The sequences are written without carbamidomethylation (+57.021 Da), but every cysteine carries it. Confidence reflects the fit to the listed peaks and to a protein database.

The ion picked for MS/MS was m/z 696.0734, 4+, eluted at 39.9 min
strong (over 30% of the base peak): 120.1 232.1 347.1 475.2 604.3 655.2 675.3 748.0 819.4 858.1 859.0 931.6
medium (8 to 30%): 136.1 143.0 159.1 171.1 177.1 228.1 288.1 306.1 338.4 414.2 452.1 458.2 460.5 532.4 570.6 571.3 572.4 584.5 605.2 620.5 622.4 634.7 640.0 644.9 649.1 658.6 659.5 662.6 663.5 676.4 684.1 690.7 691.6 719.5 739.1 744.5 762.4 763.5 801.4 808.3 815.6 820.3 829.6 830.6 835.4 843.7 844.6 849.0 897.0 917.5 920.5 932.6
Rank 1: VAGADGLKTGHTEEAGYGFTGSAEQN(+0.98)GR
P(correct): 98%
Not ruled out: none found
Chemical formula: C116H177N35O45 | Calculated monoisotopic mass: 2780.2638 Da | Bonds covered: 15 of 27 | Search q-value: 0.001 | Order not shown by the fragments: V1-A2, A4-D5, G6-A15, G27-R28
Interpreted peaks: 232.1 (y2); 347.1 (y3); 475.2 (y4); 604.3 (y5); 675.3 (y6); 338.4 (y6++); 762.4 (y7); 819.4 (y8); 920.5 (y9); 171.1 (b2); 228.1 (b3); 414.2 (b5); 719.5 (b15++); 748.0 (b16++); 829.6 (b17++); 858.1 (b18++); 931.6 (b19++); 655.2 (b20+++); 458.2 (y4-NH3); 801.4 (y8-H2O); 120.1 (imm. F); 136.1 (imm. Y); 605.2 (y5 isotope); 676.4 (y6 isotope); 763.5 (y7 isotope); 820.3 (y8 isotope)

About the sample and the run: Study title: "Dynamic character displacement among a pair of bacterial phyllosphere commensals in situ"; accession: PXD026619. Species listed for the study: Rhizobium sp. Leaf68 and Sphingomonas sp. Leaf257. The enzyme used for digestion was trypsin. The spectra come from Orbitrap Fusion, and fragmentation was by HCD. MS2 resolution: low (0.5 m/z tolerance).